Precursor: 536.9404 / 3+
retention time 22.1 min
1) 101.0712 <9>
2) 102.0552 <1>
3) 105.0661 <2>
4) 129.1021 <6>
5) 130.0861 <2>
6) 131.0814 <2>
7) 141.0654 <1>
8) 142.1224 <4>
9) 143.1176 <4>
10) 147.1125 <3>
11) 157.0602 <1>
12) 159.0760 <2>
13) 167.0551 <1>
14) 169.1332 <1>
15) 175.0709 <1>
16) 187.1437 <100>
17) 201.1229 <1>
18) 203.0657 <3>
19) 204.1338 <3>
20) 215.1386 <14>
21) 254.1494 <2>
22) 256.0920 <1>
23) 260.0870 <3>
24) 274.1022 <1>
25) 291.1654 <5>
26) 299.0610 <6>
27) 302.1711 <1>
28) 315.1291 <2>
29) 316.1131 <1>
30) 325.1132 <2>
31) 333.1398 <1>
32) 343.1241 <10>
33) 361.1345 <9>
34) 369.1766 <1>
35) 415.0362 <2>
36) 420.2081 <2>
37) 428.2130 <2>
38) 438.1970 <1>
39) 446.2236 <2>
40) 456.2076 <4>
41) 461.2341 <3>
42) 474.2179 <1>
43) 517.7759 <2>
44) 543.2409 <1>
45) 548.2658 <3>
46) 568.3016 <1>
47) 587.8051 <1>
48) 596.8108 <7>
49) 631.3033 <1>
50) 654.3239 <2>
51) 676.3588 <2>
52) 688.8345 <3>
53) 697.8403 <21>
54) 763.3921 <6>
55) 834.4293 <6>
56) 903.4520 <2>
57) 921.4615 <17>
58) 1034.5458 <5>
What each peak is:
  147.1125 y1+
  204.1338 y2+
  291.1654 y3+
  420.2081 y4+
  548.2658 y5+
  676.3588 y6+
  763.3921 y7+
  834.4293 y8+
  921.4615 y9+
  461.2341 y9++
  1034.5458 y10+
  517.7759 y10++
  568.3016 y11++
  596.8108 y12++
  654.3239 y13++
  697.8403 y14++
  215.1386 b2+
  302.1711 b3+
  474.2179 b5+
  129.1021 y1-H2O+
  130.0861 y1-NH3+
  903.4520 y9-H2O+
  587.8051 y12-H2O++
  688.8345 y14-H2O++
  456.2076 b5-H2O+
  187.1437 a2+
  446.2236 a5+
  131.0814 internal GT-CO
  141.0654 internal GT-H2O
  159.0760 internal GT
  175.0709 internal SD-CO
  201.1229 internal IS
  203.0657 internal SD
  256.0920 internal DGT-H2O
  260.0870 internal SDG
  274.1022 internal DGT
  361.1345 internal SDGT
  101.0712 imm. Q
  102.0552 imm. E
Best candidate: TISDGTISASKQESGK
Probability correct: 0.99
PTMs: none
Elemental formula: C65H113N19O28
Theoretical neutral mass: 1607.8002 Da
Precursor error: -0.5 ppm
Bonds covered: 14 of 15
Source protein: Formin-binding protein 1-like (FNBP1L, Q5T0N5)
Taxon: Homo sapiens

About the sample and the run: The sample analysed here came from Homo sapiens. Conditions of this sample: method: strong cation exchange fractionation; extract: strong cation exchange peptide fraction; fraction: SCX fraction 3. Proteins were digested with trypsin. Fragmented using HCD.